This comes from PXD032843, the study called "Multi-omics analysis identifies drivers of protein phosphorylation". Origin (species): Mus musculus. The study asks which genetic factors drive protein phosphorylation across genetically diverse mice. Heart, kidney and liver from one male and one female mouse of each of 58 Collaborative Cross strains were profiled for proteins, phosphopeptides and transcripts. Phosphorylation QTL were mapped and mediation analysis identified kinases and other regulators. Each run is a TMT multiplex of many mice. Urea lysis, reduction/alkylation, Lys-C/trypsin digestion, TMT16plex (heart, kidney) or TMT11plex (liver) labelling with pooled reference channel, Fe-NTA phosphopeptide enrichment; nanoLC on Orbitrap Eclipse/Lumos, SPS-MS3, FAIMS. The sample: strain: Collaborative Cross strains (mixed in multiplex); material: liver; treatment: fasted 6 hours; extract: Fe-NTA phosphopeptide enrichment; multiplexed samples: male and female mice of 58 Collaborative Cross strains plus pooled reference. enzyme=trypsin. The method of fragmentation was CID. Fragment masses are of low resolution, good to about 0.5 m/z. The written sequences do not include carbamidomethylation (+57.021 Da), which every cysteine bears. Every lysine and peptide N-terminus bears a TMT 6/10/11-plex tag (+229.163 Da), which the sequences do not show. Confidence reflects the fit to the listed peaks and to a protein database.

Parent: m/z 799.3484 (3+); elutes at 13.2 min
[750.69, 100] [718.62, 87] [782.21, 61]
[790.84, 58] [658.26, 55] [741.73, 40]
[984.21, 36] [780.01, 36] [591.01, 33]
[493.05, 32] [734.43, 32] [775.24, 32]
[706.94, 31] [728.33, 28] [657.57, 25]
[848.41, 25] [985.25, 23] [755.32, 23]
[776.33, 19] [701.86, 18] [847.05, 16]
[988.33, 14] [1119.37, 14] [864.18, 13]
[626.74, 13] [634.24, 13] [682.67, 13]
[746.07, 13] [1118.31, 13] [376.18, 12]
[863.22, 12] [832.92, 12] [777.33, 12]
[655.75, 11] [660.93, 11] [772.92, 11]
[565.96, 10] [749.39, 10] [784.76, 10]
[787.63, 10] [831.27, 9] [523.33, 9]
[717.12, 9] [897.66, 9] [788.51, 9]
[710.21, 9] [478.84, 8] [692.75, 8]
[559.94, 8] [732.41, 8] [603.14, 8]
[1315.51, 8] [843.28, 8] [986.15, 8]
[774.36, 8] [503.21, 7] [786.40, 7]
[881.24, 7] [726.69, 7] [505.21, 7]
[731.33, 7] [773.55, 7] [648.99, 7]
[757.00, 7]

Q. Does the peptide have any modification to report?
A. Yes, list phosphorylation on S11.

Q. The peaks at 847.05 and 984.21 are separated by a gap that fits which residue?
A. The gap is 137.16, which matches histidine (H), residue mass 137.06.

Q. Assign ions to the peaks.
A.
376.18,y1
493.05,b7^2+
505.21,y2
591.01,b9^2+
603.14,b4
634.24,y3
658.26,y9^2+
660.93,b11-H3PO4^2+
706.94,y10^2+
710.21,b11^2+
718.62,b12-H3PO4^2+
726.69,y11-H3PO4^2+
731.33,y4-H2O
749.39,y4
775.24,y11^2+ or b13-H3PO4^2+
790.84,y12-H3PO4^2+
832.92,b14-H3PO4^2+
847.05,b6
848.41,y13-H3PO4^2+
863.22,y5
897.66,y13^2+ or b15-H3PO4^2+
984.21,b7
985.25,b7 isotope
1118.31,y8-H3PO4
1315.51,y9

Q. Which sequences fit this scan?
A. GNSDDEHPVAS(ph)DNDEEK
Conf.: 0.99
Competing matches: nothing close

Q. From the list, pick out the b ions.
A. b4, b6, b7, b9 and b11.

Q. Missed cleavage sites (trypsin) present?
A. Zero missed sites.

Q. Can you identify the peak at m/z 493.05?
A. That's b7^2+ at m/z 493.05, in other words the first 7 residues (GNSDDEH), charge 2+.

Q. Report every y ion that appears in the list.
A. y1, y2, y3, y4, y5, y9 and y10.